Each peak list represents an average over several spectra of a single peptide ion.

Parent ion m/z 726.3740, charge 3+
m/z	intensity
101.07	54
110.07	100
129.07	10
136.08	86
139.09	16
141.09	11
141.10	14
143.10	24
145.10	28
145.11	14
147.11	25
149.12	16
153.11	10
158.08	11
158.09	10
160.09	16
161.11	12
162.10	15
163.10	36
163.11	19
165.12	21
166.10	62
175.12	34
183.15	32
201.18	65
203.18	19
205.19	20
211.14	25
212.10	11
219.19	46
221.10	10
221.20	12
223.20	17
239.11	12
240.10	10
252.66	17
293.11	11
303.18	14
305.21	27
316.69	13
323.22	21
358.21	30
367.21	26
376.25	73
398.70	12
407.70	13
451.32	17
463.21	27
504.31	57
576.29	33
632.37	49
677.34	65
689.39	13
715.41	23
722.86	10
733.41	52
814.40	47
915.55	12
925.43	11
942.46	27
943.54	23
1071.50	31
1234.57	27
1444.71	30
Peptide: (itraq8)-AQQTPLYEQHTLC(cam)GAR (99%)
Chemical formula: C86[13C]7H149N28[15N]O29S
Intensity explained: 58%
Bonds covered: 13 of 15
From protein: Aminomethyltransferase (gcvT, P27248)
Location: 2-17
Protein's organism: Escherichia coli
Residues whose order the peaks leave open: P5-L6, G14-A15
Annotated peaks: imm H at 110.07 | imm Y at 136.08 | b(1) at 376.25 | y(6) at 677.34 | b(2) at 504.31 | imm Q at 101.07 | b(4) at 733.41 | b(3) at 632.37 | y(7) at 814.40 | y(1) at 175.12 | y(5) at 576.29 | PL-CO internal at 183.15 | y(9) at 1071.50 | y(12) at 1444.71 | y(10) at 1234.57 | y(8) at 942.46 | whole tag at 305.21 | y(4) at 463.21 | PL internal at 211.14 | b(4)-H2O at 715.41 | y(3) at 303.18 | y(7)++ at 407.70 | HT internal at 239.11 | y(7)-H2O++ at 398.70 | YE internal at 293.11 | y(8)-NH3 at 925.43 | y(12)++ at 722.86 | GA internal at 129.07 | HT-H2O internal at 221.10 | y(1)-NH3 at 158.09

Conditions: Species: Escherichia coli. Dissociation method: HCD.